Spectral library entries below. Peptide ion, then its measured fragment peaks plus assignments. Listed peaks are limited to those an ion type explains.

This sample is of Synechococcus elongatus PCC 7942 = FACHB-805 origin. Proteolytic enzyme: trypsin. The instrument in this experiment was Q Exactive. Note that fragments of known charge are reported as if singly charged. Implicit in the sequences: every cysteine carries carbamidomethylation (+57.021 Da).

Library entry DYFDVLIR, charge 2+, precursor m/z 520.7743
(120.081,25) "immonium F", (136.076,22) "immonium Y", (158.092,2) "y1-NH3", (175.119,15) "y1", (199.180,2) "int. LI-CO", (213.160,1) "int. VL", (215.103,2) "int. DV", (227.176,2) "int. LI",
(235.107,2) "int. FD-CO", (251.102,100) "a2", (263.102,5) "int. FD", (271.176,5) "y2-NH3", (279.097,8) "b2", (288.202,5) "y2", (328.186,2) "int. DVL", (362.171,5) "int. FDV",
(384.260,3) "y3-NH3", (401.287,10) "y3", (475.254,2) "int. FDVL", (500.355,28) "y4", (615.382,27) "y5", (762.450,42) "y6"
Certainty: 99%